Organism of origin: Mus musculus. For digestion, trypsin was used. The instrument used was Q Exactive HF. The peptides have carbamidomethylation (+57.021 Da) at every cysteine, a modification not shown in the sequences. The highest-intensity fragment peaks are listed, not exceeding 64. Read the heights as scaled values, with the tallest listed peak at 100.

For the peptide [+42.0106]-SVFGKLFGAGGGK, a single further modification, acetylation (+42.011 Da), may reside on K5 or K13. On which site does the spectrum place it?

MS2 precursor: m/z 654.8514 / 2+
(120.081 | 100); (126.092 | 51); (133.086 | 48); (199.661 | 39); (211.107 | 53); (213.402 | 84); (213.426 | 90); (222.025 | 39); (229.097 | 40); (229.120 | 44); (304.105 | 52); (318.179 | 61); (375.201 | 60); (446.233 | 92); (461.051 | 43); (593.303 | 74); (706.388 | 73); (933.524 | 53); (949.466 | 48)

K5 accounts for y6 at 446.233, y7 at 593.303 and y8 at 706.388, which K13 cannot do. The location is K5: [+42.0106]-SVFGK[+42.0106]LFGAGGGK.

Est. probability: 99%
Ions assigned:
immonium F	120.081
immonium K(ac)-NH3	126.092
b2-H2O	211.107
b2	229.120
y4	318.179
FGK[+42.0106] internal	375.201
y6	446.233
y7	593.303
y8	706.388
y10	933.524